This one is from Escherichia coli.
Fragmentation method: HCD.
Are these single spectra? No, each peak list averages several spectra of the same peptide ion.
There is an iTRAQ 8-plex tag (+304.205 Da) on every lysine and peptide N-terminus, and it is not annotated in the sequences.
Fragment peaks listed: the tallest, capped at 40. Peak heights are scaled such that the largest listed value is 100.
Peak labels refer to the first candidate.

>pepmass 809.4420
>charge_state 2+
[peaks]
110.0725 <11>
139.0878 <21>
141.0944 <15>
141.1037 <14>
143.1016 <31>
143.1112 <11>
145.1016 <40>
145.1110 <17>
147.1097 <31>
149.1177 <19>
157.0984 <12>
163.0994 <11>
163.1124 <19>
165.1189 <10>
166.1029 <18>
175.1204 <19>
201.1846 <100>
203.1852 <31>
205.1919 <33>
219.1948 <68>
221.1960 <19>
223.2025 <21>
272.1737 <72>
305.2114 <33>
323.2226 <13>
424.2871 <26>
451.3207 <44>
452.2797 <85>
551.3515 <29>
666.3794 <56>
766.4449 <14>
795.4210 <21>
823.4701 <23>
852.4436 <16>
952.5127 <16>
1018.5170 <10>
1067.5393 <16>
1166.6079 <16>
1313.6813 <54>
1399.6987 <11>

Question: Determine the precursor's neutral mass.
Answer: 1616.869 Da; that is (m/z − 1.00728) times 2.

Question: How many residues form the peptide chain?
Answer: A total of 9 residues.

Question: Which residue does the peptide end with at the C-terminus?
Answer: Lysine, i.e. K.

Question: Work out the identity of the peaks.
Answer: 451.3207: y1 | 766.4449: y4 | 823.4701: y5 | 952.5127: y6 | 1067.5393: y7 | 1166.6079: y8 | 452.2797: b1 | 551.3515: b2 | 666.3794: b3 | 795.4210: b4 | 852.4436: b5 | 1018.5170: b7-H2O | 424.2871: a1 | 305.2114: cleaved tag

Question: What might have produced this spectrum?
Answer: {"FVDEGPSMK": "confident, 99%"}

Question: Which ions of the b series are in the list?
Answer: b1, b2, b3, b4 and b5.

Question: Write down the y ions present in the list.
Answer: y1, y4, y5, y6, y7 and y8.

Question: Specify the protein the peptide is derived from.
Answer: Large ribosomal subunit protein uL22 (rplV, P61175), residues 75 to 83.